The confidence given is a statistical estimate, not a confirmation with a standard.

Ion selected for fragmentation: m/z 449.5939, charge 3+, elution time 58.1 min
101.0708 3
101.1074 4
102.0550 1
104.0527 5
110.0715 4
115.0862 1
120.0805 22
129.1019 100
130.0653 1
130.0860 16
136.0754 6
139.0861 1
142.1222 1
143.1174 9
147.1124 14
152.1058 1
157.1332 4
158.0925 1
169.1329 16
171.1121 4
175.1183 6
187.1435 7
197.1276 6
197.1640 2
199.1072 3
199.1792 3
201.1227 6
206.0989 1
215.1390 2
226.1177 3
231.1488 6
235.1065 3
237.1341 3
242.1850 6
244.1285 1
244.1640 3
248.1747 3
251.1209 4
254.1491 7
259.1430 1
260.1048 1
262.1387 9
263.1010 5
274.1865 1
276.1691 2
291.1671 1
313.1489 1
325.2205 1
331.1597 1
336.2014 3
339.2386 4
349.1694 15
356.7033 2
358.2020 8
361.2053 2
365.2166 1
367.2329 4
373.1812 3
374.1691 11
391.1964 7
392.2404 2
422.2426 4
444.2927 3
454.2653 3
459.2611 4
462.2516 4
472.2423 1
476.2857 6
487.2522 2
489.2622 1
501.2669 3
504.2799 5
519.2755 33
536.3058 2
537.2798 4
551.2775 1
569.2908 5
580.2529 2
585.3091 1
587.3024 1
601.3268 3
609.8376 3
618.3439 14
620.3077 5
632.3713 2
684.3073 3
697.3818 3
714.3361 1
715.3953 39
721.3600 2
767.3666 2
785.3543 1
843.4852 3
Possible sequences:
* KFDIKPVGLSDK, very strong, 99%
Theoretical neutral mass: 1345.7606 Da
Precursor error: -0.5 ppm
Protein's organism: Mytilus edulis
Precursor neutral mass: 1345.760 Da
Order not shown by the fragments: none
Identified fragments: a1 = 101.1074, F immonium = 120.0805, y1-H2O = 129.1019, y1-NH3 = 130.0860, int GL-CO = 143.1174, y1 = 147.1124, int PV-CO = 169.1329, int GL = 171.1121, int PV = 197.1276, int LS = 201.1227, int FD-CO = 235.1065, int IK = 242.1850, y2-H2O = 244.1285, a2 = 248.1747, int PVG = 254.1491, b2-NH3 = 259.1430, y2 = 262.1387, int FD = 263.1010, b2 = 276.1691, int KPV = 325.2205, y3-H2O = 331.1597, int IKP = 339.2386, y3 = 349.1694, b6-NH3(2+) = 356.7033, y7(2+) = 358.2020, b6(2+) = 365.2166, int PVGL = 367.2329, b3-H2O = 373.1812, b3-NH3 = 374.1691, b3 = 391.1964, int DIKP = 454.2653, y4 = 462.2516, a4 = 476.2857, b4-NH3 = 487.2522, y5-H2O = 501.2669, b4 = 504.2799, y5 = 519.2755, y10(2+) = 536.3058, int PVGLSD = 569.2908, y11(2+) = 609.8376, y6 = 618.3439, b5 = 632.3713, y7-H2O = 697.3818, y7 = 715.3953, y8 = 843.4852

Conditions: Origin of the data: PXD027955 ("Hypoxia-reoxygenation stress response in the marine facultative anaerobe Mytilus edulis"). Organism of origin: Mytilus edulis. Conditions of this sample: material: digestive gland mitochondria; extract: phosphoprotein enrichment; treatment: normoxic control. Cleaved with trypsin. Instrument of acquisition: Q Exactive.